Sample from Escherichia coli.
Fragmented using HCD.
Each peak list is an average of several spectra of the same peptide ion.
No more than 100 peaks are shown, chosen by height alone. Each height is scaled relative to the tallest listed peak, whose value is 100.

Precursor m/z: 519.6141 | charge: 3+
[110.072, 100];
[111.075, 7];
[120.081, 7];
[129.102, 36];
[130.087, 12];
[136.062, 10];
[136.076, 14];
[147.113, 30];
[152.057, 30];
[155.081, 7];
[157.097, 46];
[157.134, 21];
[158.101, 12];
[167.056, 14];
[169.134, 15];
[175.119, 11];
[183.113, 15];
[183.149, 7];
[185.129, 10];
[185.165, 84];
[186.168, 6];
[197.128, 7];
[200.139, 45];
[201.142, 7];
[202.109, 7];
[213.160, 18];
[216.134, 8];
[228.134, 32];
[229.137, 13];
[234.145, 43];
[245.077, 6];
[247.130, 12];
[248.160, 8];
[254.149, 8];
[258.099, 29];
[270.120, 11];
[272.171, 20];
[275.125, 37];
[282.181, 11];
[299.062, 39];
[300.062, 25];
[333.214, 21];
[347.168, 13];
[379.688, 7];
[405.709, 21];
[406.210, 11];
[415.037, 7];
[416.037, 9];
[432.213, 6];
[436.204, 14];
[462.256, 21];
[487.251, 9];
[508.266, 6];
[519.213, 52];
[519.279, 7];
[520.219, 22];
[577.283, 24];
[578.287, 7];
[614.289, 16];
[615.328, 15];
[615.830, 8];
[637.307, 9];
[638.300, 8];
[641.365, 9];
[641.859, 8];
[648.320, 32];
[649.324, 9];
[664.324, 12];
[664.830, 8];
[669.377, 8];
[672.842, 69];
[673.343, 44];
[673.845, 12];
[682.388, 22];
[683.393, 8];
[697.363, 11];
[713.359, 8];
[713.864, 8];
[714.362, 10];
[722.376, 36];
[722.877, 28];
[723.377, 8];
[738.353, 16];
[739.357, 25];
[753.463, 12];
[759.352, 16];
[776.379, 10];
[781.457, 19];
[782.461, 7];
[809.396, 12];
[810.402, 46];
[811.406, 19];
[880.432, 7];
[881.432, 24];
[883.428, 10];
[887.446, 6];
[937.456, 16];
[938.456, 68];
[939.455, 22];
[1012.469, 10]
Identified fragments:
* 147.113 = y_1 +K
* 234.145 = y_2 +S
* 333.214 = y_3 +V
* 462.256 = y_4 +E
* 577.283 = y_5 +N[Deamidated]
* 648.320 = y_6 +A
* 776.379 = y_7 +Q
* 615.328 = y_11^2+
* 672.842 = y_12^2+ +D
* 722.376 = y_13^2+ +V
* 213.160 = b_2 +LV
* 682.388 = b_6
* 781.457 = b_7 +V
* 129.102 = y_1-H2O
* 130.087 = y_1-NH3
* 216.134 = y_2-H2O
* 759.352 = y_7-NH3
* 379.688 = y_7-H2O^2+
* 664.324 = y_12-NH3^2+
* 713.864 = y_13-NH3^2+
* 185.165 = a_2
* 753.463 = a_7
* 186.168 = a_2 iso1
* 578.287 = y_5 iso1
* 615.830 = y_11^2+ iso1
* 649.324 = y_6 iso1
* 664.830 = y_12-NH3^2+ iso1
* 673.343 = y_12^2+ iso1
* 673.845 = y_12^2+ iso2
* 683.393 = b_6 iso1
* 714.362 = y_13-NH3^2+ iso1
* 722.877 = y_13^2+ iso1
* 723.377 = y_13^2+ iso2
* 782.461 = b_7 iso1
Rank 1: LVDRPTVQAN[Deamidated]EVSK
Estimated probability: 0.99
Elemental formula: C66H113N19O24; Monoisotopic mass: 1555.8206 Da; Matched intensity: 38%; Order taken from the database: R4-T6